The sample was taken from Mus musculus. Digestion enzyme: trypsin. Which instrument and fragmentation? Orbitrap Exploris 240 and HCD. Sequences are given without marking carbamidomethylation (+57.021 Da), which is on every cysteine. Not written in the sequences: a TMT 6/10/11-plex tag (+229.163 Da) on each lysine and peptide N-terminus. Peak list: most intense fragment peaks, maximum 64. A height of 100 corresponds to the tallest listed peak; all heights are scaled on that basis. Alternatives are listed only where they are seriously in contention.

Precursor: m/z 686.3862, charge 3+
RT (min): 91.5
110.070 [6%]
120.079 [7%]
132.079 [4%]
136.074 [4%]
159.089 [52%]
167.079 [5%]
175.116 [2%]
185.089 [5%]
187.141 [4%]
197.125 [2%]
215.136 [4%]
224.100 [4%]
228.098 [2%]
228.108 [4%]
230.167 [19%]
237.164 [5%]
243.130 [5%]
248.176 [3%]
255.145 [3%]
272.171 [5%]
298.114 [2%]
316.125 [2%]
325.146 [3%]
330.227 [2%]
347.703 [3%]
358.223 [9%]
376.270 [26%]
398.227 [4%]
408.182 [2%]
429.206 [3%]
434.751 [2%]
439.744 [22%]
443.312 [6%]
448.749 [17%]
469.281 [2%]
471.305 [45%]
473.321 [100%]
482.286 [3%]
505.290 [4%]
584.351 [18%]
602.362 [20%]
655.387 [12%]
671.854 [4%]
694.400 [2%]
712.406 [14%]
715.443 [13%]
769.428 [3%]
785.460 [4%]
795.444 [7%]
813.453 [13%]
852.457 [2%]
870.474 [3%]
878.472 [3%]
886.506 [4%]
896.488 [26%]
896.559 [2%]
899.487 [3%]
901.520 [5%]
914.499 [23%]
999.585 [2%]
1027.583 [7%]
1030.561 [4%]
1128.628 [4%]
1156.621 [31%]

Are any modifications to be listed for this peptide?
No, there is none to report.

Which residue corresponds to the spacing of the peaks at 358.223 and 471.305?
A residue mass of 113.084, that of leucine or isoleucine (L/I), matches the observed gap of 113.082.

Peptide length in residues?
15 residues long.

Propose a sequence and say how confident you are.
* GALPSGTTIEWLEPK [0.99]

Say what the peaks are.
376.270 = y1, 473.321 = y2, 237.164 = y2++, 602.362 = y3, 715.443 = y4, 901.520 = y5, 1030.561 = y6, 358.223 = b2, 471.305 = b3, 655.387 = b5, 712.406 = b6, 813.453 = b7, 914.499 = b8, 1027.583 = b9, 1156.621 = b10, 584.351 = y3-H2O, 694.400 = b6-H2O, 795.444 = b7-H2O, 896.488 = b8-H2O, 330.227 = a2, 443.312 = a3, 785.460 = a7, 886.506 = a8, 999.585 = a9, 1128.628 = a10, 167.079 = PS-H2O internal, 185.089 = PS internal, 187.141 = TI-CO internal, 197.125 = TI-H2O internal, 215.136 = TI internal, 243.130 = IE internal, 298.114 = EW-H2O internal, 316.125 = EW internal, 429.206 = IEW internal, 159.089 = imm(W), 230.167 = tag ion

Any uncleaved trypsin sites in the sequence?
Count: 0.

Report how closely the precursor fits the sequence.
The theoretical value, m/z 686.3943, yields a relative error of -11.8 ppm.

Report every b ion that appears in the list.
b2, b3, b5, b6, b7, b8, b9 and b10.